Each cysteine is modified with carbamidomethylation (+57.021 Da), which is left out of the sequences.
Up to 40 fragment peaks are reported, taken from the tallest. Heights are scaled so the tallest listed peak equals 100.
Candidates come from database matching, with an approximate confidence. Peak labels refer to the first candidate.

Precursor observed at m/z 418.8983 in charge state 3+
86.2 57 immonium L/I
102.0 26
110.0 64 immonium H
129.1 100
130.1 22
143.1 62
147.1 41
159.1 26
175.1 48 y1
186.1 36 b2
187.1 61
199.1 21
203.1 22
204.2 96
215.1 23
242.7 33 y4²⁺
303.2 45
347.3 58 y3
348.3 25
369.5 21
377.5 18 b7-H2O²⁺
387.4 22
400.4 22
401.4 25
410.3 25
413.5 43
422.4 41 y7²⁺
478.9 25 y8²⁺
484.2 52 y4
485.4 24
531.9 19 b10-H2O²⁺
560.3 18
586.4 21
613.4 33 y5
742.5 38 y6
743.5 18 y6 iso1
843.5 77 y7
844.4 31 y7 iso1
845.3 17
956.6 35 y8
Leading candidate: KGIITEEHATR
Confidence in the match: 99%
Other contenders: none
Modifications: none
Calculated monoisotopic mass: 1253.6728 Da
Bonds covered: 8 of 10
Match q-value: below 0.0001
From protein: Uncharacterized protein (TGME49_234250, S8ETW5)
Residues: 2025-2035
Protein's organism: Toxoplasma gondii

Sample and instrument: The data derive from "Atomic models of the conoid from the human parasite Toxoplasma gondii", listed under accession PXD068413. The sample analysed here came from Toxoplasma gondii. The enzyme used for digestion was trypsin. Instrument = Orbitrap Eclipse. Fragment tolerance: 0.5 m/z.